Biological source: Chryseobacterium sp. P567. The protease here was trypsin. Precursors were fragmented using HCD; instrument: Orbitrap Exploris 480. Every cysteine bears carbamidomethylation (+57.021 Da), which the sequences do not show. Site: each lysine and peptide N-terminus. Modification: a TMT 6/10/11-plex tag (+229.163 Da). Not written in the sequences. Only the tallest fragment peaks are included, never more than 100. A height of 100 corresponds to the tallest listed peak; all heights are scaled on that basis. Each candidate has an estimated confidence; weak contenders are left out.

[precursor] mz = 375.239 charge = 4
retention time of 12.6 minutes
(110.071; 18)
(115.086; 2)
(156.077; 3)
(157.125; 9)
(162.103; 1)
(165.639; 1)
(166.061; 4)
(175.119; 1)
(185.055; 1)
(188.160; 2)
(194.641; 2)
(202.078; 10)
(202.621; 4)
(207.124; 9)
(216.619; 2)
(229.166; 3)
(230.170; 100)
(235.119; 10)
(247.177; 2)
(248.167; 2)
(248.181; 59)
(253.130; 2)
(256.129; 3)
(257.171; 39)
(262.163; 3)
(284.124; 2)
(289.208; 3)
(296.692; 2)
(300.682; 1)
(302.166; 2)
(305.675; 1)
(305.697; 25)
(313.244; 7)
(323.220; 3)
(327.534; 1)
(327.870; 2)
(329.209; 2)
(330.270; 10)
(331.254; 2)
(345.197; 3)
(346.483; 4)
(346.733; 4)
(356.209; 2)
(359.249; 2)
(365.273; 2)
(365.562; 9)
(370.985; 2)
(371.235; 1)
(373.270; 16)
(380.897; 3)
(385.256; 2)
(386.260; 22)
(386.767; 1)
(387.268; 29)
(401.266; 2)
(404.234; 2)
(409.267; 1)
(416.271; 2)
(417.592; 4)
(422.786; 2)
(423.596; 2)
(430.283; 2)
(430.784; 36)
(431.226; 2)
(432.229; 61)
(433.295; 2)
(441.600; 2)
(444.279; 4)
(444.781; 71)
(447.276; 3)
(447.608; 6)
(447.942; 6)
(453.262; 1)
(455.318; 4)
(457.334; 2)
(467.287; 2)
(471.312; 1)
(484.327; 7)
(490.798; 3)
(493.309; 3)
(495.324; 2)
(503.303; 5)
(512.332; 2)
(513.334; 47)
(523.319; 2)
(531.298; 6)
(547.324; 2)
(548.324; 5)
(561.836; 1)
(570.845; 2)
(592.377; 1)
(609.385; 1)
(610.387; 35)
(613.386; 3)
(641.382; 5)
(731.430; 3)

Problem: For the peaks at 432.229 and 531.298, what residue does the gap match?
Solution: They sit 99.069 apart, and that matches valine (V) (residue mass 99.068).

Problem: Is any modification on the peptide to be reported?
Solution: No modifications to list.

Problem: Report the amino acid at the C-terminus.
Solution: It is lysine (K).

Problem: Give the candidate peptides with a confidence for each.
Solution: DSVKPHK
Confidence: almost certain

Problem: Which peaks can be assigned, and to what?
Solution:
513.334,y2
257.171,y2++
610.387,y3
305.697,y3++
484.327,y4++
323.220,y4+++
385.256,y6+++
345.197,b1
432.229,b2
531.298,b3
444.781,b4++
493.309,b5++
561.836,b6++
359.249,y1-NH3
495.324,y2-H2O
592.377,y3-H2O
404.234,a2
503.303,a3
370.985,p-NH3++++
207.124,internal PH-CO
235.119,internal PH
455.318,internal KP
457.334,internal VK
110.071,Imm-H
230.170,whole tag
371.235,p-NH3++++ iso1

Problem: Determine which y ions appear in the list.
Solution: y2, y3, y4 and y6.

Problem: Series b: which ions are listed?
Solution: b1, b2, b3, b4, b5 and b6.